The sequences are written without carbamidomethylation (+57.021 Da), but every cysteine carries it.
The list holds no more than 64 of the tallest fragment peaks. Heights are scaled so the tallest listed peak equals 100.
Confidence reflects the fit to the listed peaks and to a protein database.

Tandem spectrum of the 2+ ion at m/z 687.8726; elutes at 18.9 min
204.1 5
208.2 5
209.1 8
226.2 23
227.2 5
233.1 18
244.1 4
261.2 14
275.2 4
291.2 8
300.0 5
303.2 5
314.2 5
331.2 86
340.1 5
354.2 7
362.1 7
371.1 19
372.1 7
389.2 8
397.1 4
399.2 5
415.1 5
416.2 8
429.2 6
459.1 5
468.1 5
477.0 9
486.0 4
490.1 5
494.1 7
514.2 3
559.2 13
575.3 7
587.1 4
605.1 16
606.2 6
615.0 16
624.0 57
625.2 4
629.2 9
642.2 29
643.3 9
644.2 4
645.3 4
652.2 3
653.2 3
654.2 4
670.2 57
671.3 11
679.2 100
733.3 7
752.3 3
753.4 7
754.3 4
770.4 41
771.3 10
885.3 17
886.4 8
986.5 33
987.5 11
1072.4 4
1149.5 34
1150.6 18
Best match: KPYTDQPEIKR
Confidence: 99%
Modified residues: none; Chemical formula: C61H99N17O19; Monoisotopic mass: 1373.7303 Da; Source protein: Uncharacterized zinc protease YmfH (ymfH, O31766); Organism: Bacillus subtilis; Observed mass: 1373.731 Da
Ions assigned:
| m/z | ion |
|---|---|
| 208.2 | b2-H2O |
| 209.1 | b2-NH3 |
| 226.2 | b2 |
| 303.2 | y2 |
| 371.1 | b3-H2O |
| 389.2 | b3 |
| 399.2 | y3-NH3 |
| 416.2 | y3 |
| 490.1 | b4 |
| 575.3 | y9(2+) |
| 605.1 | b5 |
| 606.2 | b5 iso1 |
| 615.0 | y10-H2O(2+) |
| 624.0 | y10(2+) |
| 642.2 | y5 |
| 643.3 | y5 iso1 |
| 679.2 | p-H2O(2+) |
| 733.3 | b6 |
| 752.3 | y6-H2O |
| 753.4 | y6-NH3 |
| 754.3 | y6-NH3 iso1 |
| 770.4 | y6 |
| 771.3 | y6 iso1 |
| 885.3 | y7 |
| 886.4 | y7 iso1 |
| 986.5 | y8 |
| 987.5 | y8 iso1 |
| 1072.4 | b9 |
| 1149.5 | y9 |
| 1150.6 | y9 iso1 |

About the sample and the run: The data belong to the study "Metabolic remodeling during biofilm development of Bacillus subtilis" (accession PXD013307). This sample is of Bacillus subtilis subsp. subtilis NCIB 3610 = ATCC 6051 = DSM 10 origin. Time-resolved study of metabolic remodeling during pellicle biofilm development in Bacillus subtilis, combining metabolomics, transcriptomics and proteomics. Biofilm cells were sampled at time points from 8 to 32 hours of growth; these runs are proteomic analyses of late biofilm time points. Sample conditions: strain: NCIB 3610; material: pellicle biofilm cells; time: 28 h. The proteins had been digested by trypsin. Method used for fragmentation: HCD. The fragment scans are low resolution (about ±0.5 m/z).